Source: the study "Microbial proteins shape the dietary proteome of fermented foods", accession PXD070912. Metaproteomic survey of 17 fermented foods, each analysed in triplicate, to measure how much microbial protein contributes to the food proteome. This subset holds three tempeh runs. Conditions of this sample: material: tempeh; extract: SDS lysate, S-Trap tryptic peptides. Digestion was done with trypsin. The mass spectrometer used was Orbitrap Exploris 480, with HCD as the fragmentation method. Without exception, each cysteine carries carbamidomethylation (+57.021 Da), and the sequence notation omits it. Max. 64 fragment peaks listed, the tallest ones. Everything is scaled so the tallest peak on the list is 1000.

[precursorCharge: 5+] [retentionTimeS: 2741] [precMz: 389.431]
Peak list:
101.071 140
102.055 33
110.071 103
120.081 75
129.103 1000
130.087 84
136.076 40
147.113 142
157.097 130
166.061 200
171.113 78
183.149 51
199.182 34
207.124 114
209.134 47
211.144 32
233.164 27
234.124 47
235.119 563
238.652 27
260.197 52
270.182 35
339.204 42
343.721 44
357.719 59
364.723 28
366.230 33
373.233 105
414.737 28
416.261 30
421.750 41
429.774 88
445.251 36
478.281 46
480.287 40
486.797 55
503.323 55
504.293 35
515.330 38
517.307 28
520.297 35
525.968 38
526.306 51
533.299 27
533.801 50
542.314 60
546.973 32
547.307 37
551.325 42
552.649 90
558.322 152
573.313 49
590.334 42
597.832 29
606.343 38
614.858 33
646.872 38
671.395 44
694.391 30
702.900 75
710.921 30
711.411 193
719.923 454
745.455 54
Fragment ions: 101.071 -> Q immonium, 110.071 -> H immonium, 129.103 -> y1-H2O, 130.087 -> y1-NH3, 147.113 -> y1, 157.097 -> internal GV, 171.113 -> b2, 207.124 -> internal PH-CO, 211.144 -> y5^3, 235.119 -> internal PH, 260.197 -> y2, 270.182 -> b3, 339.204 -> internal PLQ, 357.719 -> b7^2, 364.723 -> y6-NH3^2, 373.233 -> y6^2, 421.750 -> b8^2, 429.774 -> y7^2, 478.281 -> y8-NH3^2, 480.287 -> y12^3, 486.797 -> y8^2, 503.323 -> y4, 504.293 -> b5, 525.968 -> y13^3, 526.306 -> y13^3 isotope, 542.314 -> y9-NH3^2, 558.322 -> y14^3, 573.313 -> internal PHPLQ, 590.334 -> b11-H2O^2, 606.343 -> y10-NH3^2, 614.858 -> y10^2, 671.395 -> y11^2, 694.391 -> internal PLQQNL, 710.921 -> y12-H2O^2, 711.411 -> b13-H2O^2, 719.923 -> y12^2, 745.455 -> y6
Ranking:
- LGVPHPLQQNLNKDKIK with an M+1 precursor (confidence 90%)
PTMs: none; Chemical formula: C87H148N26O24; Calculated monoisotopic mass: 1941.1160 Da; Explained intensity: 77%; Order taken from the database: L1-G2, D14-K15